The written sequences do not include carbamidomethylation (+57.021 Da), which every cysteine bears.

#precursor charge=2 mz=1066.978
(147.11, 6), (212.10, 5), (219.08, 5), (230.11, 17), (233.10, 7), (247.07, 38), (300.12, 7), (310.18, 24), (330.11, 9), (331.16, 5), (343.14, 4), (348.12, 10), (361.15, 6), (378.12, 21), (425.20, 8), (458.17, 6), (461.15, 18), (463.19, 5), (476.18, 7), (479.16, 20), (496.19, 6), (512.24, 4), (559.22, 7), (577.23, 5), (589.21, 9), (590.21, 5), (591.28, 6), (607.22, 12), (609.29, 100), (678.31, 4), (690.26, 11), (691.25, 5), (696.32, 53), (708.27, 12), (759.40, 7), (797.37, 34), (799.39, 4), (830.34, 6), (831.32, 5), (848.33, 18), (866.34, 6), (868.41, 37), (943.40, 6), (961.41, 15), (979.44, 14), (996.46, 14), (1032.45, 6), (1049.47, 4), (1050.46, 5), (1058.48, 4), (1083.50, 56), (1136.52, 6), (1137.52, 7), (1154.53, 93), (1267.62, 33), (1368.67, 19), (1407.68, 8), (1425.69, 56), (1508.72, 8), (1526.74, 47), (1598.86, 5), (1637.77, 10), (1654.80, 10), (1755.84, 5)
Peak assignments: y1 (147.11), int TQ-H2O (212.10), a2 (219.08), int TQ (230.11), int MT (233.10), b2 (247.07), int PSD (300.12), y2 (310.18), int DMT-H2O (330.11), int TQT (331.16), int MTQ-H2O (343.14), int DMT (348.12), int MTQ (361.15), b3 (378.12), y3 (425.20), b4-H2O (461.15), int PSDY (463.19), int DMTQ (476.18), b4 (479.16), y4 (512.24), b5-H2O (589.21), b5-H2O isotope (590.21), y5-H2O (591.28), b5 (607.22), y5 (609.29), y6-H2O (678.31), b6-H2O (690.26), b6-NH3 (691.25), y6 (696.32), b6 (708.27), y7 (797.37), b8-H2O (848.33), b8 (866.34), y8 (868.41), b9-H2O (961.41), y9 (996.46), b10-H2O (1032.45), b10 (1050.46), y10 (1083.50), y11-H2O (1136.52), y11-H2O isotope (1137.52), y11 (1154.53), y12 (1267.62), y13 (1368.67), y14-H2O (1407.68), y14 (1425.69), y15-H2O (1508.72), y15 (1526.74), y16-NH3 (1637.77), y16 (1654.80), y17 (1755.84)
First choice: MDMTQTGTIASQATSPSDYK
Chance of being right: 99%
Molecular formula: C87H141N23O35S2
Monoisotopic mass: 2131.9402 Da
Share of listed intensity explained: 92%
Bond coverage: 18 of 19
Protein match: HAAAP family serine/threonine permease (GPY51_00505, A0A6L9JKY9)
Position in protein: 1-20
Species: Photorhabdus laumondii
Observed mass: 2131.941 Da
Order not shown by the fragments: M1-D2

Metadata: In terms of species, the sample is from Photorhabdus laumondii. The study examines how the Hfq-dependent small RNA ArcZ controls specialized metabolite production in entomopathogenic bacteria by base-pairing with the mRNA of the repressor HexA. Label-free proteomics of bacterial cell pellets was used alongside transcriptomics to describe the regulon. Enzymatic digestion was performed using trypsin. The spectra were recorded on Q Exactive.